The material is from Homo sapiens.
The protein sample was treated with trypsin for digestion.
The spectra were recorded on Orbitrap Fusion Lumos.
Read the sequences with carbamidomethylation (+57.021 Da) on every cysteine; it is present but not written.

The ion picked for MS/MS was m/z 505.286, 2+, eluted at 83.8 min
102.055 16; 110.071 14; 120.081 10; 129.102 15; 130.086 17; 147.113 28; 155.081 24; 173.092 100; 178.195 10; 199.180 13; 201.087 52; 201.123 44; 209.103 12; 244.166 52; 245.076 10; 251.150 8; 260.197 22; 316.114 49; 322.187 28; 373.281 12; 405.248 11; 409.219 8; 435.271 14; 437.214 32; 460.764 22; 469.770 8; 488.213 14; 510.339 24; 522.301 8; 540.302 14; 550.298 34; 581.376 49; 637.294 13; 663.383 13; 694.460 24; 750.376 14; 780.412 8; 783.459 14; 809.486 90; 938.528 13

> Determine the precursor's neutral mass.
The neutral mass is 1008.557 Da, from (m/z − 1.00728) × 2.

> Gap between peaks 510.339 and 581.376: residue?
For a gap of 71.037, the match is alanine (A), with residue mass 71.037.

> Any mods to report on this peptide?
The answer is no.

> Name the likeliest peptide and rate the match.
AEDIAHILK
Assignment confidence: high

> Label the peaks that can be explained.
  147.113 y1
  260.197 y2
  373.281 y3
  510.339 y4
  581.376 y5
  694.460 y6
  809.486 y7
  405.248 y7^2
  938.528 y8
  469.770 y8^2
  201.087 b2
  316.114 b3
  637.294 b6
  750.376 b7
  129.102 y1-H2O
  130.086 y1-NH3
  460.764 y8-H2O^2
  173.092 a2
  209.103 internal AH
  245.076 internal ED
  251.150 internal HI
  322.187 internal IAH
  435.271 internal IAHI
  437.214 internal DIAH
  102.055 E immonium
  110.071 H immonium

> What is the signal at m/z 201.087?
For m/z 201.087, the assignment is b2: the first 2 residues (AE), charge 1+.

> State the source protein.
Retinol-binding protein 3 (RBP3, P10745), residues 239 to 247.

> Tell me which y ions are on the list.
y1, y2, y3, y4, y5, y6, y7 and y8.